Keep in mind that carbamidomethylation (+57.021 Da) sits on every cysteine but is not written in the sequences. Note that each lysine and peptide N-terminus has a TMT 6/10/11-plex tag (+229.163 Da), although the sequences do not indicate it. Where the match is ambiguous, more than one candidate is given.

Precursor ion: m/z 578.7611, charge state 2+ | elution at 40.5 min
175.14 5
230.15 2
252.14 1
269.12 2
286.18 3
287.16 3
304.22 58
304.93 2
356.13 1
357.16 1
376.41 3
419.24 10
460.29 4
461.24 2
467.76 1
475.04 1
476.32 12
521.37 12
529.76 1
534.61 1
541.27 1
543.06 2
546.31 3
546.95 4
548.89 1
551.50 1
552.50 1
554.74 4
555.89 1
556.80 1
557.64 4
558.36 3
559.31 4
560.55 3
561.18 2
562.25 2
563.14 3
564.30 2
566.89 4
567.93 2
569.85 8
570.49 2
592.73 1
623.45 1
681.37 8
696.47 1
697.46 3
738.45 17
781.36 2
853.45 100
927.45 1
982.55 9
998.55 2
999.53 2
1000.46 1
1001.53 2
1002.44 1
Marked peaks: 175.14 y1 +R | 304.22 y2 +E | 419.24 y3 +D | 681.37 y5 +FD | 476.32 b2 +MD | 738.45 b4 +FD | 853.45 b5 +D | 982.55 b6 +E | 286.18 y2-H2O | 287.16 y2-NH3 | 569.85 prec-H2O(2+)
Hits:
1. MDFDDER, 99%
PTMs: only the fixed ones
Calculated mass: 1155.5069 Da
Precursor error: +0.6 ppm
Protein match: Centrosomal P4.1-associated protein (CPAP, Q9HC77)
Precursor neutral mass: 1155.508 Da
Order taken from the database: M1-D2, F3-D4

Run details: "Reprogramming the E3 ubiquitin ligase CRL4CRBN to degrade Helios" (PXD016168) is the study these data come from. Sample origin: Homo sapiens. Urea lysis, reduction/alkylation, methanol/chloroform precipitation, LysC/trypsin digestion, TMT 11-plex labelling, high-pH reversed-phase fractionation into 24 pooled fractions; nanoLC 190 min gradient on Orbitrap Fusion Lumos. The protein sample was treated with trypsin for digestion. Recorded with CID fragmentation (instrument: Orbitrap Fusion Lumos). The fragment scans are low resolution (about ±0.5 m/z).